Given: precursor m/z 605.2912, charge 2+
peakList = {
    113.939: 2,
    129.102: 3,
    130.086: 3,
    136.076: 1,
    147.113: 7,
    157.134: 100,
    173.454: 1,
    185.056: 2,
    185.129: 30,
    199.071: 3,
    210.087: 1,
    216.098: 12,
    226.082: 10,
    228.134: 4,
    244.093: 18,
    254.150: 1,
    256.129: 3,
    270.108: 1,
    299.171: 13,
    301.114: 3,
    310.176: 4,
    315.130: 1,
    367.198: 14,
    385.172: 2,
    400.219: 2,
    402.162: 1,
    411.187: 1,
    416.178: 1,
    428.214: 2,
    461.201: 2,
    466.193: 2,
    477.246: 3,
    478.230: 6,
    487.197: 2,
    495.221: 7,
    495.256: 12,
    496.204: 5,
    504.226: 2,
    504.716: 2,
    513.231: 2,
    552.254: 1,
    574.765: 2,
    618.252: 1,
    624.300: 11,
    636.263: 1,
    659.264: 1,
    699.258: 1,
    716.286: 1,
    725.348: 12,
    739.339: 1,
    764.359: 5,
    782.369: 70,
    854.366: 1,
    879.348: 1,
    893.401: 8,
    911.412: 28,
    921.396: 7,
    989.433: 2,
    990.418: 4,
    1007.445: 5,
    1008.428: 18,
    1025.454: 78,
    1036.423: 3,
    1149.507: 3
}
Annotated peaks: 147.113 = y1 +K, 310.176 = y2 +Y, 367.198 = y3 +G, 495.256 = y4 +Q, 624.300 = y5 +E, 725.348 = y6 +T, 782.369 = y7 +G, 911.412 = y8 +E, 1025.454 = y9 +N, 513.231 = y9^2, 185.129 = b2 +AI, 299.171 = b3 +N, 428.214 = b4 +E, 129.102 = y1-18, 130.086 = y1-17, 477.246 = y4-18, 478.230 = y4-17, 764.359 = y7-18, 893.401 = y8-18, 1007.445 = y9-18, 1008.428 = y9-17, 504.226 = y9-18^2, 504.716 = y9-17^2, 411.187 = b4-17, 157.134 = a2, 400.219 = a4, 216.098 = int. NE-28, 226.082 = int. NE-18, 228.134 = int. IN, 244.093 = int. NE, 301.114 = int. NEG, 315.130 = int. EQG, 402.162 = int. NEGT, 416.178 = int. GTEQ, 136.076 = imm Y
Best candidate: AINEGTEQGYK
Confidence in the match: high
Modifications: none; Molecular formula: C51H80N14O20; Calculated mass: 1208.5673 Da; Precursor mass error: +0.4 ppm; Share of listed intensity explained: 88%; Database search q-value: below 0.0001; Protein: Fumarate hydratase class I / tartrate dehydratase, alpha subunit (SMUL_1680, A0AA86ANP5); Stretches of unproven order: A1-I2

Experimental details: The study covers Sulfurospirillum multivorans and Sulfurospirillum cavolei NBRC 109482. Conditions of this sample: material: cells; extract: crude extract, short SDS gel cleanup. The peptides come from proteins digested with trypsin. These are HCD spectra acquired on Orbitrap Fusion.